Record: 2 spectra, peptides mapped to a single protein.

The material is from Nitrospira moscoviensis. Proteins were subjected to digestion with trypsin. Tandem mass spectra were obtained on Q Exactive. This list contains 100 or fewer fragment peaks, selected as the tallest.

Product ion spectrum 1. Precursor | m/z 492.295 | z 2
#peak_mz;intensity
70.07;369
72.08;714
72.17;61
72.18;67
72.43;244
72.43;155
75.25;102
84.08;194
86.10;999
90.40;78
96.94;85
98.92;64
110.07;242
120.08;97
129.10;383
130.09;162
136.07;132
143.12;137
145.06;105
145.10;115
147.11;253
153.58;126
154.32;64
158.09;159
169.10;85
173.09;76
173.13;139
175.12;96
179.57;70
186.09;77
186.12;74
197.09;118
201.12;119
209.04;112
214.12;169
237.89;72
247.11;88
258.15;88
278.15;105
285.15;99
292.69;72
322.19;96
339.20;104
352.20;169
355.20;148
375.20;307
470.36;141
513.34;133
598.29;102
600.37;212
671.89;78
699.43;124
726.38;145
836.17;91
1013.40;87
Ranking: {"VNAVSPAVVK": 0.99}
Peak annotations: y1 = 147.11, y5 = 513.34, y6 = 600.37, y7 = 699.43, b2 = 214.12, b3 = 285.15, y1-18 = 129.10, y1-17 = 130.09, b2-17 = 197.09, a2 = 186.12, internal-AVSP = 355.20, immonium P = 70.07, immonium V = 72.08, immonium K-17 = 84.08

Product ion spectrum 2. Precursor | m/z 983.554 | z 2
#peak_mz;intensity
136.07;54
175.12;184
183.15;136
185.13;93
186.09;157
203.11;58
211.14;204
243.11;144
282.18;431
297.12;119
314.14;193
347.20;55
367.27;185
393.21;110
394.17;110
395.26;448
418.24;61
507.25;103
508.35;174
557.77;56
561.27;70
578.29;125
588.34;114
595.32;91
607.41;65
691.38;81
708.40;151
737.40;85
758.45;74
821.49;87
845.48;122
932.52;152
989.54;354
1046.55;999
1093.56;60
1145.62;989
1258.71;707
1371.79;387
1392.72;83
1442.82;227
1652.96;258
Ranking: {"ANQPLALIVGGSSGIGLATAR": 0.99}
Peak annotations: y1 = 175.12, y3 = 347.20, y4 = 418.24, y6 = 588.34, y8 = 758.45, y9 = 845.48, y10 = 932.52, y11 = 989.54, y12 = 1046.55, y13 = 1145.62, y14 = 1258.71, y15 = 1371.79, y16 = 1442.82, y18 = 1652.96, b2 = 186.09, b3 = 314.14, b6 = 595.32, b7 = 708.40, b8 = 821.49, b3-17 = 297.12, b4-17 = 394.17, b5-17 = 507.25, b6-17 = 578.29, b7-17 = 691.38, internal-PL-28 = 183.15, internal-LA = 185.13, internal-PL = 211.14, internal-NQ = 243.11, internal-PLA = 282.18, internal-PLAL = 395.26, internal-PLALI = 508.35, internal-PLALIV = 607.41

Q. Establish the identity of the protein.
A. Putative 3-oxoacyl-(Acyl-carrier-protein) reductase (NITMOv2_4239, A0A0K2GI21).

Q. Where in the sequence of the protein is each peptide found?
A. ANQPLALIVGGSSGIGLATAR (4-24), VNAVSPAVVK (180-189).

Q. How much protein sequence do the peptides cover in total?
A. 31 of 255 residues (12%).